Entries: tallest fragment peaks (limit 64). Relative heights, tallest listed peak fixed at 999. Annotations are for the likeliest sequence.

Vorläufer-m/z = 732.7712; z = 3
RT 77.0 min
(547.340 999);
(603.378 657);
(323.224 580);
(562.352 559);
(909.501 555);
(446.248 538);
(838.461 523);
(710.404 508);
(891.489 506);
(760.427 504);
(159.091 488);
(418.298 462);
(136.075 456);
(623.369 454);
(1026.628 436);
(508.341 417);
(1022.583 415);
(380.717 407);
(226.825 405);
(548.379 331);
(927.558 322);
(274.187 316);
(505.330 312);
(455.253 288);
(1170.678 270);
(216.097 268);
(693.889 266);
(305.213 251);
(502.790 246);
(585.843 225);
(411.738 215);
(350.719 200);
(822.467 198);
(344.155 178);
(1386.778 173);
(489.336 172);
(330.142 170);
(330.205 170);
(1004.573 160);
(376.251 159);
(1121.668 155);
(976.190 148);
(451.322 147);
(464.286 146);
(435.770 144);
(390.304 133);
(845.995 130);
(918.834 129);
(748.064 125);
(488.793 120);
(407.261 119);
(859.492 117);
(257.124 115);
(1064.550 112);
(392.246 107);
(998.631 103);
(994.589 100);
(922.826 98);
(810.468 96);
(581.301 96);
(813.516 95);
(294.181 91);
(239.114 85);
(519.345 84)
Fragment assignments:
305.213 → intact tag
376.251 → b1+
380.717 → y4++
451.322 → y1+
489.336 → b2+
508.341 → y2+
585.843 → y8++
603.378 → b3+
623.369 → y3+
760.427 → y4+
813.516 → b5+
859.492 → y5+
927.558 → b7+
998.631 → a8+
1026.628 → b8+
1170.678 → y8+
Proposed sequence: (tmtpro)-AINPLGGVPTLVHDGK(tmtpro) [very strong, 99%]
Modified residues: a TMTpro tag on the N-terminus and a TMTpro tag on K16
Monoisotopic mass: 2195.2923 Da
Mass error: -0.3 ppm
Explained intensity: 27%
Source protein: Maleylacetoacetate isomerase / glutathione S-transferase (maiA, Q6MR10)
Species: Bdellovibrio bacteriovorus
Measured neutral mass: 2195.292 Da

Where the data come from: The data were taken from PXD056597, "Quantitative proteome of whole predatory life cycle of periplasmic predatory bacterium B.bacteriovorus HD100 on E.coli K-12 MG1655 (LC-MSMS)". The sample was prepared from Bdellovibrio bacteriovorus HD100. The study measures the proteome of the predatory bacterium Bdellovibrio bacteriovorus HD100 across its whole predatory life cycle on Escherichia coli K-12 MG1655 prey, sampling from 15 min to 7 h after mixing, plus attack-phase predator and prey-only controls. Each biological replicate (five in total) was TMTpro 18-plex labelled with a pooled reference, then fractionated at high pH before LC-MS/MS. Digest: trypsin. Run on Orbitrap Fusion Lumos.